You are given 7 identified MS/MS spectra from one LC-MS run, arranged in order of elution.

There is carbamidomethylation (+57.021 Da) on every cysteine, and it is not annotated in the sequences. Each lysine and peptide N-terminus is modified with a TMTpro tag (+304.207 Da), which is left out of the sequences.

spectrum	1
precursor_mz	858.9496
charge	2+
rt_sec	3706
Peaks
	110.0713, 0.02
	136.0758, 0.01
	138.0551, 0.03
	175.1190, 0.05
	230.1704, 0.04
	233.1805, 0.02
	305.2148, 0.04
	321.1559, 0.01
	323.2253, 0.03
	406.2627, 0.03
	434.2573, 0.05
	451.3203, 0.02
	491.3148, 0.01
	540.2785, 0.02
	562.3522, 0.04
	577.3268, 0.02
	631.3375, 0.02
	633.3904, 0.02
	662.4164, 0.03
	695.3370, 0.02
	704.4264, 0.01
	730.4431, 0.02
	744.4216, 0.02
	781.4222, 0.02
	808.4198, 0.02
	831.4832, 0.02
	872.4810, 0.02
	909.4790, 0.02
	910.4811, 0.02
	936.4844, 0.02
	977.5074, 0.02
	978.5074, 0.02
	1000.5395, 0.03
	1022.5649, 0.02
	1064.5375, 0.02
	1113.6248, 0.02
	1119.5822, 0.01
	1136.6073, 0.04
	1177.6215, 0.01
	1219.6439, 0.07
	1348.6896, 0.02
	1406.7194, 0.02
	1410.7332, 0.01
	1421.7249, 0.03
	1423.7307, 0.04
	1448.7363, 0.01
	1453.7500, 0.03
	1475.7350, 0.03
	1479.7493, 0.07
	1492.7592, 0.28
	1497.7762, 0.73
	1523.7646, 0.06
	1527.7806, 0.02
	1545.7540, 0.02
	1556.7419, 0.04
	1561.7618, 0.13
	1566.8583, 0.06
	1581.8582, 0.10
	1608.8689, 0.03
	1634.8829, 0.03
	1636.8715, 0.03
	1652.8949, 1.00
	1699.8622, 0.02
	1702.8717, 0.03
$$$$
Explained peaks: 175.12: y1 +R, 540.28: y4 +TTY, 781.42: y6 +QL, 909.48: y7 +Q, 1022.56: y8 +I, 1136.61: y9 +N, 434.26: b1 +E, 695.34: b3 +M[Oxidation]N, 808.42: b4 +I, 936.48: b5 +Q, 1064.54: b6 +Q, 1177.62: b7 +L, 321.16: y2-NH3, 1119.58: y9-NH3, 1219.64: y10-CH4SO, 631.34: b3-CH4SO, 744.42: b4-CH4SO, 872.48: b5-CH4SO, 1000.54: b6-CH4SO, 1113.62: b7-CH4SO, 406.26: a1, 136.08: imm. Y, 305.21: intact tag
Putative IDs:
  EM[Oxidation]NIQQLTTYR | 90%
Modified residues: oxidation on M2; Error: +0.5 ppm; Source protein: Calretinin (Calb2, P47728)

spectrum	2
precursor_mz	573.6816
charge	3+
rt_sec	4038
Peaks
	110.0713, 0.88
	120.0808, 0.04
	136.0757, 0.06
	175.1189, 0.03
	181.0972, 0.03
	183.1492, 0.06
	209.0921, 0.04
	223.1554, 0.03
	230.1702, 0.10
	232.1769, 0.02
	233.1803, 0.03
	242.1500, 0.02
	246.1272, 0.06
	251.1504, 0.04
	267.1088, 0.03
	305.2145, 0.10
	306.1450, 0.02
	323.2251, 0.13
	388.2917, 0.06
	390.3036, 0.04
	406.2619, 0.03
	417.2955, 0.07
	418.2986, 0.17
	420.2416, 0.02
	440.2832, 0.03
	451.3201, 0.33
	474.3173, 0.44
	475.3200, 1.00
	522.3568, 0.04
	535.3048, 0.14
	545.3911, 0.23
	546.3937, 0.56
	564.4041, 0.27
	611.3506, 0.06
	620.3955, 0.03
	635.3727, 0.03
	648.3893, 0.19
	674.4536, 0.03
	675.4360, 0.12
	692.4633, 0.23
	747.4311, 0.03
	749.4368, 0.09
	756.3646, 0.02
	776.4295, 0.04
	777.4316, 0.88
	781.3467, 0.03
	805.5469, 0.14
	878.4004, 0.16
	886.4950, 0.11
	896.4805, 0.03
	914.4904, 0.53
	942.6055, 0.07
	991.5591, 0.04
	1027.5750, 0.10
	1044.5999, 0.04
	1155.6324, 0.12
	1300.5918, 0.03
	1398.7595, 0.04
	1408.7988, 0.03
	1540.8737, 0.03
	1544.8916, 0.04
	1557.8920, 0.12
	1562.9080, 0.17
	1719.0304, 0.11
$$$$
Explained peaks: 451.32: y1 +K, 564.40: y2 +L, 692.46: y3 +Q, 805.55: y4 +L, 942.61: y5 +H, 406.26: b1 +T, 535.30: b2 +E, 648.39: b3 +L, 777.43: b4 +E, 914.49: b5 +H, 1027.58: b6 +L, 1155.63: b7 +Q, 546.39: y2-H2O, 674.45: y3-H2O, 675.44: y3-NH3, 896.48: b5-H2O, 620.40: a3, 749.44: a4, 886.50: a5, 1719.03: p, 223.16: internal HL-CO, 242.15: internal LQ, 251.15: internal HL, 267.11: internal EH, 110.07: imm. H, 305.21: intact tag
Putative IDs:
  TELEHLQLK | 99%
Modified residues: only the fixed ones; Error: +0.4 ppm

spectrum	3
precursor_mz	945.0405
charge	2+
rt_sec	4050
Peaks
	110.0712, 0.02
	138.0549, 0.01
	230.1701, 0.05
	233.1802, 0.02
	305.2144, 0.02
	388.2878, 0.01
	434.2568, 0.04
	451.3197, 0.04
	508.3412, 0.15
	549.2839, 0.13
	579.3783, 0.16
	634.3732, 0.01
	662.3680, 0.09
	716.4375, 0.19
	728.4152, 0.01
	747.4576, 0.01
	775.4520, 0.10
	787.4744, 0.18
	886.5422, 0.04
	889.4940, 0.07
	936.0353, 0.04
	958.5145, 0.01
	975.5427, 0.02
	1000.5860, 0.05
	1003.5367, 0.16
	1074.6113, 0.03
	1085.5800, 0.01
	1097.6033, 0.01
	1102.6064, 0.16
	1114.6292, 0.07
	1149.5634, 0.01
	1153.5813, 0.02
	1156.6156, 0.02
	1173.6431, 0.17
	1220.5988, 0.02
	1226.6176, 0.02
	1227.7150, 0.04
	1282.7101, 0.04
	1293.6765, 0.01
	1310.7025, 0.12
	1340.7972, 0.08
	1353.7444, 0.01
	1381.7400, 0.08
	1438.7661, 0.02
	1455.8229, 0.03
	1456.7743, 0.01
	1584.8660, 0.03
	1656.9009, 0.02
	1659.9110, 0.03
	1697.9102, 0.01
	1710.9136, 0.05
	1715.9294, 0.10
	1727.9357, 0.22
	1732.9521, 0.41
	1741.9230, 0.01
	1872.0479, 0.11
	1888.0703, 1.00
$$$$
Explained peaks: 451.32: y1 +K, 508.34: y2 +G, 579.38: y3 +A, 716.44: y4 +H, 787.47: y5 +A, 886.54: y6 +V, 1000.59: y7 +N, 1114.63: y8 +N, 1227.72: y9 +L, 1340.80: y10 +L, 1455.82: y11 +D, 728.42: y11^2, 434.26: b1 +E, 549.28: b2 +D, 662.37: b3 +L, 775.45: b4 +L, 889.49: b5 +N, 1003.54: b6 +N, 1102.61: b7 +V, 1173.64: b8 +A, 1310.70: b9 +H, 1381.74: b10 +A, 1438.77: b11 +G, 1097.60: y8-NH3, 1085.58: b7-NH3, 1156.62: b8-NH3, 1293.68: b9-NH3, 634.37: a3, 747.46: a4, 975.54: a6, 1074.61: a7, 1282.71: a9, 1353.74: a10, 936.04: p-H2O^2, 110.07: imm. H, 305.21: intact tag
Putative IDs:
  EDLLNNVAHAGK | 99%
Modified residues: only the fixed ones; Error: +0.0 ppm; Source protein: 4-aminobutyrate aminotransferase, mitochondrial (Abat, P50554)

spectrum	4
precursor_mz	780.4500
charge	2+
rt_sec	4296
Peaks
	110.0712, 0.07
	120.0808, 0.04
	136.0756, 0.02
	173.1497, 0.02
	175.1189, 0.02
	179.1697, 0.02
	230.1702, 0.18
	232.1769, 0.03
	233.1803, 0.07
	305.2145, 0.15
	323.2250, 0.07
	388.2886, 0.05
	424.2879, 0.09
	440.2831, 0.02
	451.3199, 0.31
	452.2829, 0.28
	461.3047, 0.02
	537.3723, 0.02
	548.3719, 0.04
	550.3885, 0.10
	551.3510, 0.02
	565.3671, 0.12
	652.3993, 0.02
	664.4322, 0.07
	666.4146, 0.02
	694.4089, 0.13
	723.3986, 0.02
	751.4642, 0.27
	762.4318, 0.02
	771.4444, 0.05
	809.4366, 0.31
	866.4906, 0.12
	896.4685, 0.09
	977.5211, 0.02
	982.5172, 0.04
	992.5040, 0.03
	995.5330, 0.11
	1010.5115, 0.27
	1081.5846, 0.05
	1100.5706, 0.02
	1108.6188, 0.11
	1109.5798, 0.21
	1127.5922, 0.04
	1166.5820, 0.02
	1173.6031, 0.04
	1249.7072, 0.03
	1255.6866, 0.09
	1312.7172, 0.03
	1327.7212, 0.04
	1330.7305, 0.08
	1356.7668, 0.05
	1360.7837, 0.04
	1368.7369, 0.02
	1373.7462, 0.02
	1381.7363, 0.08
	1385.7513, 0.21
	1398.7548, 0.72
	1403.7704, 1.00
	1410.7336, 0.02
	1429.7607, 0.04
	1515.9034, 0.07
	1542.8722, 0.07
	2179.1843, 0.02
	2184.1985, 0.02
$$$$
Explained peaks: 451.32: y1 +K, 550.39: y2 +V, 664.43: y3 +N, 751.46: y4 +S, 866.49: y5 +D, 995.53: y6 +E, 1108.62: y7 +L, 452.28: b1 +F, 565.37: b2 +L, 694.41: b3 +E, 809.44: b4 +D, 896.47: b5 +S, 1010.51: b6 +N, 1109.58: b7 +V, 977.52: y6-H2O, 992.50: b6-H2O, 424.29: a1, 537.37: a2, 666.41: a3, 982.52: a6, 1081.58: a7, 771.44: p-H2O^2, 120.08: imm. F, 305.21: intact tag
Putative IDs:
  FLEDSNVK | 99%
Modified residues: only the fixed ones; Error: +0.2 ppm

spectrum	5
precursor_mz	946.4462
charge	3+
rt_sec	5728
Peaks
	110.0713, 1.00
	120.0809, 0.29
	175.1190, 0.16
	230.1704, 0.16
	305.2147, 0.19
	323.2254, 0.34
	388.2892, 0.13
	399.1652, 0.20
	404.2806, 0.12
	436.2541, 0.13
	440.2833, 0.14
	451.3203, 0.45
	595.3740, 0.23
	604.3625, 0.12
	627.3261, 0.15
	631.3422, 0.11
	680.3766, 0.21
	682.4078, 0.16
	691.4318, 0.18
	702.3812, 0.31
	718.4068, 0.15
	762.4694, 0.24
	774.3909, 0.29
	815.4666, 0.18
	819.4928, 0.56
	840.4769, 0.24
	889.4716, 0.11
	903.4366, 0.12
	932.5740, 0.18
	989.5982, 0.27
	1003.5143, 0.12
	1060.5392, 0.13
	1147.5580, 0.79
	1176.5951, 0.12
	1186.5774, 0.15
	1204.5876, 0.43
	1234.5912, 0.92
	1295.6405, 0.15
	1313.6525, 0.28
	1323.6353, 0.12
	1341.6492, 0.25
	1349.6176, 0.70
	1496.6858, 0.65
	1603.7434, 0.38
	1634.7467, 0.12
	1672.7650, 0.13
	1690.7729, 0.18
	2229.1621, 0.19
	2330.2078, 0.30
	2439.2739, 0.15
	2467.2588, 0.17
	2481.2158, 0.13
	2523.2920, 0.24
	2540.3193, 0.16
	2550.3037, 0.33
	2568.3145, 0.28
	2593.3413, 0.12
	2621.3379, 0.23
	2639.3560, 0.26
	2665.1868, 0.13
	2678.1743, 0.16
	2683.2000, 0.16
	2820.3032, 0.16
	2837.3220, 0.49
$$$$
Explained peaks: 175.12: y1 +R, 627.33: y5, 774.39: y6 +F, 903.44: y7 +E, 1147.56: y9 +PF, 1234.59: y10 +S, 1349.62: y11 +D, 1496.69: y12 +F, 604.36: b3 +EGL, 718.41: b4 +N, 889.47: b7 +GGG, 1003.51: b9 +GG, 1060.54: b10 +G, 1204.59: b12 +GS, 1341.65: b13 +H, 1603.74: b15 +FD, 1690.77: b16 +S, 1186.58: b12-H2O, 1323.64: b13-H2O, 1672.77: b16-H2O, 1176.60: a12, 1313.65: a13, 2837.32: p, 110.07: imm. H, 120.08: imm. F, 305.21: intact tag
Putative IDs:
  EGLNGGGGGGGSHFDSPFEFGFTFR | 99%
Modified residues: only the fixed ones; Error: +0.1 ppm; Source protein: DnaJ homolog subfamily B member 6 (Dnajb6, Q6AYU3)

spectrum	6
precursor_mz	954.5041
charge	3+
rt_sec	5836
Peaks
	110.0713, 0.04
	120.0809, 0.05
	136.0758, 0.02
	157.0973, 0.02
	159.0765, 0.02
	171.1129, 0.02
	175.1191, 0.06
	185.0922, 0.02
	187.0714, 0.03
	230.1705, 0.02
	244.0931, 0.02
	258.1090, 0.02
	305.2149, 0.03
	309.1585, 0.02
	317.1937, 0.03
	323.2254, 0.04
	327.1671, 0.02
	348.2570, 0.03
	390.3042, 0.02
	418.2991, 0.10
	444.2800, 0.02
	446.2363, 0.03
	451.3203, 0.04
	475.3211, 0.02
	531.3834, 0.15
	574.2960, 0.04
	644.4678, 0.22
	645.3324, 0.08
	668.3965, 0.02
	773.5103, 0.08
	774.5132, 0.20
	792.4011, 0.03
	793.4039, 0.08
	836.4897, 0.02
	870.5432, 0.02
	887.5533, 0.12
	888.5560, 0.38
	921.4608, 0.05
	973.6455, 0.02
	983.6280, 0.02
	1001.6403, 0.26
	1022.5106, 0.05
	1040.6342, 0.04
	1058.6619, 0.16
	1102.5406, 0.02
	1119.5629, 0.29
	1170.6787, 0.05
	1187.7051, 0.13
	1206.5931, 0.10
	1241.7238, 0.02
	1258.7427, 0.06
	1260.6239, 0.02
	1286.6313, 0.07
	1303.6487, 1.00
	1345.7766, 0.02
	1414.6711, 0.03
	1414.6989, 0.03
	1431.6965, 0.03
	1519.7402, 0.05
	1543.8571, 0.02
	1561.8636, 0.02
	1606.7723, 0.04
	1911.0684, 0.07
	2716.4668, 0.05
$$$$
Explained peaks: 175.12: y1 +R, 317.19: y3 +AA, 446.24: y4 +E, 574.30: y5 +Q, 645.33: y6 +A, 792.40: y7 +F, 418.30: b1 +I, 531.38: b2 +L, 644.47: b3 +L, 773.51: b4 +E, 887.55: b5 +N, 1040.63: b7-NH3, 390.30: a1, 258.11: internal GEA, 309.16: internal PTQ-H2O, 327.17: internal PTQ, 120.08: imm. F, 305.21: intact tag
Putative IDs:
  ILLENLGEASSQPSPTQFAQEAAR | 90%
Modified residues: only the fixed ones; Error: +0.5 ppm; Source protein: Vacuolar protein sorting 13 homolog C (Vps13c, A0A8I5ZMR7)

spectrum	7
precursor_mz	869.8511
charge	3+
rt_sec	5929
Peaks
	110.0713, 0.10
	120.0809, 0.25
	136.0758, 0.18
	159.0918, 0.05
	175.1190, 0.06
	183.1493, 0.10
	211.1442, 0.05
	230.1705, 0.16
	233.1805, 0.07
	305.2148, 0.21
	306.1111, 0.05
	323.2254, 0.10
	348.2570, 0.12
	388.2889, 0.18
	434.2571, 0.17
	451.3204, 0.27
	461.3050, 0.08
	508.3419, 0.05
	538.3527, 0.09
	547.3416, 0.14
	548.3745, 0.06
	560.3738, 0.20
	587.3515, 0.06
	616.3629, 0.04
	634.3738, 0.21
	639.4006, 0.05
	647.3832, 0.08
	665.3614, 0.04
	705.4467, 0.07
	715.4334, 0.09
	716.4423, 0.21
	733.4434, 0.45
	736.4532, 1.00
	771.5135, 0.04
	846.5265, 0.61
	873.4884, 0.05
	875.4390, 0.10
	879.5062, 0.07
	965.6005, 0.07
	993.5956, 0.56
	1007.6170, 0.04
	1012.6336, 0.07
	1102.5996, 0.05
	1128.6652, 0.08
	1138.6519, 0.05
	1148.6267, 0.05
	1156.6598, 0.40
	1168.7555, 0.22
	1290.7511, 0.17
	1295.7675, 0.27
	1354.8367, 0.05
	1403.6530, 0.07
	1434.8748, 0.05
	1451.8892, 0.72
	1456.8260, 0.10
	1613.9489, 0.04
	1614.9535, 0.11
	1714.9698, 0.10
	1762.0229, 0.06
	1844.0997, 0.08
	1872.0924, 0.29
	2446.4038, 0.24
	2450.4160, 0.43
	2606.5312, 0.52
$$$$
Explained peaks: 451.32: y1 +K, 538.35: y2 +S, 639.40: y3 +T, 736.45: y4 +P, 1168.76: y5 +K, 1354.84: y6 +W, 1451.89: y7 +P, 1614.95: y8 +Y, 1762.02: y9 +F, 434.26: b1 +E, 547.34: b2 +L, 634.37: b3 +S, 733.44: b4 +V, 846.53: b5 +L, 993.60: b6 +F, 1156.66: b7 +Y, 1872.09: b10 +PWK, 1434.87: y7-NH3, 616.36: b3-H2O, 715.43: b4-H2O, 1138.65: b7-H2O, 705.45: a4, 965.60: a6, 1128.67: a7, 1844.10: a10, 716.44: internal PWK, 879.51: internal YPWK, 120.08: imm. F, 136.08: imm. Y, 159.09: imm. W, 305.21: intact tag
Putative IDs:
  ELSVLFYPWKPTSK | 99%
Modified residues: only the fixed ones; Error: +0.8 ppm; Source protein: Beta-mannosidase (Manba, Q4FZV0)

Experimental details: Species sampled: Rattus norvegicus. Sample details: material: hippocampus; time: young adult (8 weeks old at start); tmt mix: ethanol gavage and water gavage rats; fraction: 3. Enzymatic digestion was performed using trypsin. Spectrometer: Q Exactive HF.